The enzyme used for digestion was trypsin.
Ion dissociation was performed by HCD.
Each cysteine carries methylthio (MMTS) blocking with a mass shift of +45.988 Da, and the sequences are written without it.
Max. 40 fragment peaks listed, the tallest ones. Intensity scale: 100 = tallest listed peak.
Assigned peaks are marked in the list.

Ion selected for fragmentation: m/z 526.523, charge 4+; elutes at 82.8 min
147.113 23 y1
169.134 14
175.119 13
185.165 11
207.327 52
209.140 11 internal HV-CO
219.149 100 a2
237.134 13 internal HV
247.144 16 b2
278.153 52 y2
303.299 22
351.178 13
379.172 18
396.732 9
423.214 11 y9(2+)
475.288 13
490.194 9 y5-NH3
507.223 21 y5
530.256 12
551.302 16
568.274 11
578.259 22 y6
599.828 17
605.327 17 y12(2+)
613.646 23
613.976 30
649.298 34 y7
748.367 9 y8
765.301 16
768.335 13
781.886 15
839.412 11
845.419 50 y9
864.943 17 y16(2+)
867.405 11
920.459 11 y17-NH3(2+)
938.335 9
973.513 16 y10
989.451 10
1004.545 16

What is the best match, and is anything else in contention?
{"FVQENYLHVKPVAAGGDMK": "99%"}

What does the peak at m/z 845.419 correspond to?
m/z 845.419, ion y9, the last 9 residues (PVAAGGDMK), charge 1+.

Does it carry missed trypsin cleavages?
Count: 0.

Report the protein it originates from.
Replication factor C subunit 1 (Rfc1, P35601), residues 868 to 886.

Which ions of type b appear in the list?
b2.